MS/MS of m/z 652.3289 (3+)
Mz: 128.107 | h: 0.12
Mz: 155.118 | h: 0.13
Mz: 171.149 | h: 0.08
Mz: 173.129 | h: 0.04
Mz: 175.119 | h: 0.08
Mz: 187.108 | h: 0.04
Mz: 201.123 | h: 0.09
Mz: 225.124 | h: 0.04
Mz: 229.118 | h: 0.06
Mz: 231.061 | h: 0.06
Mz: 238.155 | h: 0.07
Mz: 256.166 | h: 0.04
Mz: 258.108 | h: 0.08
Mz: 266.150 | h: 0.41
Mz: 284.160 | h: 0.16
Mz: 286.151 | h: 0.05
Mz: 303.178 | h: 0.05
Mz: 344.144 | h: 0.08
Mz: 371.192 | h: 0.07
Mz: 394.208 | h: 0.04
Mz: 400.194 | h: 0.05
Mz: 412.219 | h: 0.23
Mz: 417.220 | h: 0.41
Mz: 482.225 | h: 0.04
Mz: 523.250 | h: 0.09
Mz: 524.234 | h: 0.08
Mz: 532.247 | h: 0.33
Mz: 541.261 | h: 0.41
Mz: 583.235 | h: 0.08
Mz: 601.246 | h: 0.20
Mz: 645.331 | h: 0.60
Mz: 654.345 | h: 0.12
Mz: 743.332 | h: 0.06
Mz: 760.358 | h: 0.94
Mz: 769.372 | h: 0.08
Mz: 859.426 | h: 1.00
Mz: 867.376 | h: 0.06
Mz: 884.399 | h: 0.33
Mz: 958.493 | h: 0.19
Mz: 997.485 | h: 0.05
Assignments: 175.119 = y1 +R, 303.178 = y2 +Q, 417.220 = y3 +N, 532.247 = y4 +D, 645.331 = y5 +L, 760.358 = y6 +D, 859.426 = y7 +V, 958.493 = y8 +V, 284.160 = b2 +[Acetyl]-LQ, 412.219 = b3 +Q, 541.261 = b4 +E, 654.345 = b5 +L, 769.372 = b6 +D, 884.399 = b7 +D, 997.485 = b8 +L, 286.151 = y2-NH3, 400.194 = y3-NH3, 743.332 = y6-NH3, 266.150 = b2-H2O, 394.208 = b3-H2O, 523.250 = b4-H2O, 524.234 = b4-NH3, 867.376 = b7-NH3, 128.107 = a1, 256.166 = a2, 201.123 = internal-LD-CO, 229.118 = internal-LD, 231.061 = internal-DD, 258.108 = internal-QE, 344.144 = internal-LDD, 371.192 = internal-QEL
Sequences that fit:
1) [Acetyl]-LQQELDDLVVDLDNQR (confidence 99%)
PTMs: acetylation on the N-terminus
Elemental formula: C82H135N23O32
Matched intensity: 90%
Backbone bonds with an ion: 14 of 15
Source protein: Myosin-11 (MYH11, P35749)
Protein's organism: Homo sapiens
Neutral mass: 1953.965 Da
Order not fixed by the main ion series: L1-Q2

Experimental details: This sample is of Homo sapiens origin. Conditions of this sample: clinical group: histologically normal; time: adult; material: rectum; extract: SDS-PAGE gel protein fractionation; method: gel fractionation, LTQ Orbitrap Elite; fraction: 09. The protease used was trypsin. Fragmentation was carried out by HCD.